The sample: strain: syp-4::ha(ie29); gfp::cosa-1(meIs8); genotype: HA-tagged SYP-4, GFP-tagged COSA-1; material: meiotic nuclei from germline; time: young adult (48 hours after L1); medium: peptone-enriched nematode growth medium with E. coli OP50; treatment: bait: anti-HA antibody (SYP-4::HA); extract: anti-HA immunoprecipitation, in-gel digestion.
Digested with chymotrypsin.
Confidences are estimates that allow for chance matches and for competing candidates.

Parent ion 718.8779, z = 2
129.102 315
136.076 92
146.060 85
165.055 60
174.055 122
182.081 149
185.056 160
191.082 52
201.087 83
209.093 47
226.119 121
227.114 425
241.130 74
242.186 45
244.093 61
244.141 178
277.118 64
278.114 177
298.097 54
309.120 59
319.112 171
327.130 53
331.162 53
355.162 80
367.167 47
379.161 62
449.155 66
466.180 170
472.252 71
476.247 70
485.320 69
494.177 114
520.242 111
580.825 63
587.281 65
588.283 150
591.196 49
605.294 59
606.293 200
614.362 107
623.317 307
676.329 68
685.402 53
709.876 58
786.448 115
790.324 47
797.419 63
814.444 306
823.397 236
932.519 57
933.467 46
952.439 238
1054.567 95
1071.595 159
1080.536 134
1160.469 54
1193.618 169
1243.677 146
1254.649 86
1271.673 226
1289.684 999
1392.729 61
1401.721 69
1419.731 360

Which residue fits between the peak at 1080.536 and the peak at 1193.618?
The spacing comes out at 113.082. That corresponds to leucine or isoleucine (L/I), residue mass 113.084.

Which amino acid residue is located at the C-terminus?
F, that is, phenylalanine.

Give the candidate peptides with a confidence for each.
{"SRLKEAETRAEF": "almost certain, 99%"}

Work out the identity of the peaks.
227.114 is b2-NH3, 244.141 is b2, 277.118 is y2-H2O, 485.320 is b4, 606.293 is y5-NH3, 614.362 is b5, 623.317 is y5, 685.402 is b6, 709.876 is prec-H2O^2+, 786.448 is a7, 797.419 is b7-NH3, 814.444 is b7, 823.397 is y7, 952.439 is y8, 1054.567 is b9-NH3, 1071.595 is b9, 1080.536 is y9, 1193.618 is y10, 1243.677 is a11, 1254.649 is b11-NH3, 1271.673 is b11

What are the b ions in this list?
b2, b4, b5, b6, b7, b9 and b11.

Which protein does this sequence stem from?
Tropomyosin isoforms c/e (lev-11, Q27249), residues 202 to 213.

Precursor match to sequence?
The error is -0.5 ppm relative to the theoretical m/z of 718.8782.